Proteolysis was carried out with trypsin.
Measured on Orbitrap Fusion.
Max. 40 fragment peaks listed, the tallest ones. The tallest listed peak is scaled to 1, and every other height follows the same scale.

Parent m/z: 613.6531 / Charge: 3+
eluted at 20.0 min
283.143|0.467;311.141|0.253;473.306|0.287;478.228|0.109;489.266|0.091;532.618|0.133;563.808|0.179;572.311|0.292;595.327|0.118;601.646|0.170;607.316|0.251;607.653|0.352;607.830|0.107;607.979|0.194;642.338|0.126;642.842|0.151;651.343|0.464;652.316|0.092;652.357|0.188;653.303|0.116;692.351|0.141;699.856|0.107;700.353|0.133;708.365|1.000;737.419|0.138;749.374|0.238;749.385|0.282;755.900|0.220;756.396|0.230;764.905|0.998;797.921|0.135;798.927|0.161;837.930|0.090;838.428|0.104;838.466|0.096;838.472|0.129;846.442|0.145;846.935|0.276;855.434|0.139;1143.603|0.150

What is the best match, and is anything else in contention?
FYLNSAPAHTTYPTKK
Match confidence: 0.99

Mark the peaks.
y13 2+: 708.365
y14 2+: 764.905
a2: 283.143
y12 2+: 651.343
precursor-H2O 3+: 607.653
y10 2+: 572.311
y4: 473.306
b15 2+: 846.935
b2: 311.141
y14-NH3 2+: 756.396
y14-H2O 2+: 755.900
precursor-NH3 3+: 607.979
y10-NH3 2+: 563.808
y12-NH3 2+: 642.842
y10: 1143.603
y15 2+: 846.442
y6: 737.419
y13-NH3 2+ iso1: 700.353
y12-H2O 2+: 642.338
YLNS internal: 478.228
y11 2+: 607.830
y13-NH3 2+: 699.856
b15-H2O 2+ iso1: 838.428
y7: 838.466
b15-H2O 2+: 837.930

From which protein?
4-deoxy-L-threo-5-hexosulose-uronate ketol-isomerase (kduI, A0A444VSE4, Flavobacterium anhuiense), residues 127 to 142.

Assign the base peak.
mz=708.365; ion=y13 2+; description=the last 13 residues (NSAPAHTTYPTKK), charge 2+

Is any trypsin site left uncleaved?
1 (after K15).